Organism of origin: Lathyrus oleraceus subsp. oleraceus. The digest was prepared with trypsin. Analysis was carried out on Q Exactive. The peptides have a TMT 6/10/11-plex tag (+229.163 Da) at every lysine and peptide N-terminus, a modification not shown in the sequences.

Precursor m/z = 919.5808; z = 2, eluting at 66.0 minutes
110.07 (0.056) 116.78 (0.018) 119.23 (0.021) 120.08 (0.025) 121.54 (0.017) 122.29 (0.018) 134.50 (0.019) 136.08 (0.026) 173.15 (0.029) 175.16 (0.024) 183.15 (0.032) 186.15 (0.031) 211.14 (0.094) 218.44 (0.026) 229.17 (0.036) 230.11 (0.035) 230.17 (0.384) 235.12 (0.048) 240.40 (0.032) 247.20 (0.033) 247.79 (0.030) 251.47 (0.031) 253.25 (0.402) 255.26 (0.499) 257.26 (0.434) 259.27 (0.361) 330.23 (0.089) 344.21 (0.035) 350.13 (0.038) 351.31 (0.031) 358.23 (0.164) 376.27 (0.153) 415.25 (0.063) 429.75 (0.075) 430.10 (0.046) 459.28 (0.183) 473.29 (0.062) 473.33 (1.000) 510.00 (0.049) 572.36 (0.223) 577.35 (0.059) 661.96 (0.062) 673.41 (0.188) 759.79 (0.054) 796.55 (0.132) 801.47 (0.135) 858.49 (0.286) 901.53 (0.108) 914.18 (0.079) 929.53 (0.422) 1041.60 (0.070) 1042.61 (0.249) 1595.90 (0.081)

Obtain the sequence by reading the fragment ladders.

Precursor neutral mass is 1837.147 Da (m/z 919.5808, charge state 2+).

y series, read from the C-terminus, starting from water plus a proton (19.018):
y1 376.27: +357.25 = K(+229.16)
y2 473.33: +97.06 = P
y ion 796.55: +323.22 = a gap that this step does not resolve
From the final y ion to the whole peptide (MH+): 1041.60 = a gap that this step does not resolve

The b ions, taken from the N-terminus, build up from a proton (1.007):
b1 358.23: +357.22 = Q with the terminal +229.16
b2 459.28: +101.05 = T
b3 572.36: +113.08 = L/I
b4 673.41: +101.05 = T
b5 801.47: +128.06 = Q
b6 858.49: +57.02 = G
b7 929.53: +71.04 = A
b8 1042.61: +113.08 = L/I

So far the sequence reads QTLTQGAL{323.22}PK, with masses in place of the unread parts. Any L could be I.

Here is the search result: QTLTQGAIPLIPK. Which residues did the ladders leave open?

323.22 Da is PLI, whose residues add up to 323.221.
Peptide mass: 1837.144 Da (calculated).

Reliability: 0.99
Fragment assignments:
ion	m/z
internal IP-28	183.15
internal IP	211.14
internal TQ	230.11
tag ion	230.17
a1	330.23
b1	358.23
y1	376.27
b2	459.28
y2	473.33
b3	572.36
b4	673.41
y5	796.55
b5	801.47
b6	858.49
a7	901.53
b7	929.53
b8	1042.61